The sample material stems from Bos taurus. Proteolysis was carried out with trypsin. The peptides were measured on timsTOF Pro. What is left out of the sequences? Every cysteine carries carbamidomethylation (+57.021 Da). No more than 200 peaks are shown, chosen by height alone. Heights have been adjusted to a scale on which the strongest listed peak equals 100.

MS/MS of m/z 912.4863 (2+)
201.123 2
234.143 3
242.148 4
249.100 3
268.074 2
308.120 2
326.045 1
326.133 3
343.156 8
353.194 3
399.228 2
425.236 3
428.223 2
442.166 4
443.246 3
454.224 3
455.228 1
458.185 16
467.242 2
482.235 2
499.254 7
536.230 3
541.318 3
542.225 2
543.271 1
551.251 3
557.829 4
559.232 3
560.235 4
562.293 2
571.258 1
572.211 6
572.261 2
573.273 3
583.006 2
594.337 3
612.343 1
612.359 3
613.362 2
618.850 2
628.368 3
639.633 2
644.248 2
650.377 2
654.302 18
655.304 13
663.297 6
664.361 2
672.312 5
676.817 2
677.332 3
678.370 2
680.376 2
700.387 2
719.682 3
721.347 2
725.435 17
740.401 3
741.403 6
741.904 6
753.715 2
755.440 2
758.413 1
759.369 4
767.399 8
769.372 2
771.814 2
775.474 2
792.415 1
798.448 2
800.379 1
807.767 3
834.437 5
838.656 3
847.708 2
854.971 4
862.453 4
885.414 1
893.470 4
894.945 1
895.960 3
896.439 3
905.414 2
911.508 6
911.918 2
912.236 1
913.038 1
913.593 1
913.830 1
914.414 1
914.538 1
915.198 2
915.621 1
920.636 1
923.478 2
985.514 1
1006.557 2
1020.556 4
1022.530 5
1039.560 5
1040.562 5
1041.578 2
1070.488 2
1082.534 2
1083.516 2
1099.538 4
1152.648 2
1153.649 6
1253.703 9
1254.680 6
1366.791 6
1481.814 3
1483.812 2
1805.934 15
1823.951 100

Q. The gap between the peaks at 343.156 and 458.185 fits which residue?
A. They sit 115.029 apart, and that matches aspartate (D) (residue mass 115.027).

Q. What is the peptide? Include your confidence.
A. DNIDITLQWLIQHSK, probability 0.99

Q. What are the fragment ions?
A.
234.143	y2
326.133	b3-17
343.156	b3
353.194	y3-18
428.223	int. LQW
443.246	int. IDIT
458.185	b4
482.235	y4-17
499.254	y4
543.271	a5
571.258	b5
594.337	y5-18
612.343	y5
618.850	y10-17^2
654.302	b6-18
655.304	b6-18 13C
672.312	b6
725.435	y6
741.403	y12^2
741.904	y12^2 13C
767.399	b7-18
854.971	y14^2
896.439	b8-17
1022.530	y8-17
1039.560	y8
1040.562	y8 13C
1099.538	b9
1152.648	y9
1253.703	y10
1366.791	y11
1481.814	y12
1823.951	precursor

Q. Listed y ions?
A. y2, y4, y5, y6, y8, y9, y10, y11, y12 and y14.

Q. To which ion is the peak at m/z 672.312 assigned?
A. What appears at m/z 672.312 is b6, namely the first 6 residues (DNIDIT), charge 1+.